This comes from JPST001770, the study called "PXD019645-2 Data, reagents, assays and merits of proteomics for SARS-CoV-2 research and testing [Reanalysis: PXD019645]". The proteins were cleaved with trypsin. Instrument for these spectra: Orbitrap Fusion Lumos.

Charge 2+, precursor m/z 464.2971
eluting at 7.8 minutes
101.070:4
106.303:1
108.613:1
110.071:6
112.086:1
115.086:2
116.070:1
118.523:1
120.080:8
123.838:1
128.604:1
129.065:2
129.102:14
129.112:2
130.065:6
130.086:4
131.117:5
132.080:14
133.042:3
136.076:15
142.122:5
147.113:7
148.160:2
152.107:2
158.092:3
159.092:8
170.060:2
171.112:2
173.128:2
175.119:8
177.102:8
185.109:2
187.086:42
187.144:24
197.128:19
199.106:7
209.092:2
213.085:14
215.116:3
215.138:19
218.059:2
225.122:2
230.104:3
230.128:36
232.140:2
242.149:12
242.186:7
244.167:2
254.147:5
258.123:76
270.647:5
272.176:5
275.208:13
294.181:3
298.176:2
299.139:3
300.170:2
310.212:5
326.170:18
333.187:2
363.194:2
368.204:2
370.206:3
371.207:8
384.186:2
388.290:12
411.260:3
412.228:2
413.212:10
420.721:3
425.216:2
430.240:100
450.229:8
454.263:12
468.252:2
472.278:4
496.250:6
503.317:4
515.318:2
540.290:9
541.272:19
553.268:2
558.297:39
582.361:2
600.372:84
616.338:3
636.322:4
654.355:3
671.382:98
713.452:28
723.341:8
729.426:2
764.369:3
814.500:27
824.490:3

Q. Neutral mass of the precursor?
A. That works out to 926.580 Da: (m/z − 1.00728) × 2.

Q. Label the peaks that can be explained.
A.
ion	m/z
y1+	147.113
y2+	275.208
y3+	388.290
y4+	503.317
y5+	600.372
y6+	713.452
y7+	814.500
b2+	215.138
y1-H2O+	129.102
y1-NH3+	130.086
y5-H2O+	582.361
b2-H2O+	197.128
b3-H2O+	310.212
a2+	187.144
internal IPD	326.170
internal PDIK	454.263

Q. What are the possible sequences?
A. {"ITIPDIKK": "99%"}